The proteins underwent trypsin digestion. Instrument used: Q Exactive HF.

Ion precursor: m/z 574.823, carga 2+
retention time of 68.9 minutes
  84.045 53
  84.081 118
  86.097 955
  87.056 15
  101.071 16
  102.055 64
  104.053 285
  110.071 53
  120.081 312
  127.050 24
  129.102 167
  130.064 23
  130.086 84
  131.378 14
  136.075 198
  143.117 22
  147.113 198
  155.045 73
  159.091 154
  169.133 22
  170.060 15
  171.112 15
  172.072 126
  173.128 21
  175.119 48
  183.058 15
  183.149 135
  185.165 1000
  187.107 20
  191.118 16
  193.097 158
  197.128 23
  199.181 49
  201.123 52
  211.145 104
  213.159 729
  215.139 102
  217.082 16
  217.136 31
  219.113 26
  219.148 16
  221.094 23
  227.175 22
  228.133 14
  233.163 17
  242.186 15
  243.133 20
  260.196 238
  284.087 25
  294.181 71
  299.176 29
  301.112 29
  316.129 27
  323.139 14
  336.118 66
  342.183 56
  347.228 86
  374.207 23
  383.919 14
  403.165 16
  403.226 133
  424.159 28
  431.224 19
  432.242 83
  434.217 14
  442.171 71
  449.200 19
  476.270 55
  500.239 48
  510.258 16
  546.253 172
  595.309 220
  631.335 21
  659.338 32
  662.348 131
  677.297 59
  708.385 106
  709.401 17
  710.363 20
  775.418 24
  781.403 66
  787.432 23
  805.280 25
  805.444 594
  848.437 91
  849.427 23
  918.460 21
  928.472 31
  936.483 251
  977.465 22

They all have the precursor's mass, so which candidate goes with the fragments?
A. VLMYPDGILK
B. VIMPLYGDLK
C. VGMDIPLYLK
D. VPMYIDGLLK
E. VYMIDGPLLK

B
Matched b and y fragment ions: 6 for A, 9 for B, 3 for C, 3 for D and 2 for E.

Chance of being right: 0.99
Fragment assignments: {"84.08": "immonium K-17", "86.10": "immonium L/I", "104.05": "immonium M", "129.10": "y1-18", "130.09": "y1-17", "136.08": "immonium Y", "147.11": "y1", "183.15": "int(PL-28)", "185.17": "a2", "193.10": "int(YG-28)", "211.15": "int(PL)", "213.16": "b2", "221.09": "int(YG)", "242.19": "y2-18", "260.20": "y2", "336.12": "int(YGD)", "342.18": "int(IMP)", "374.21": "int(PLY)", "403.23": "y7^2+", "431.22": "int(PLYG)", "432.24": "y4", "449.20": "int(LYGD)", "546.25": "int(PLYGD)", "595.31": "y5", "659.34": "int(PLYGDL)", "708.39": "y6", "787.43": "y7-18", "805.44": "y7", "936.48": "y8"}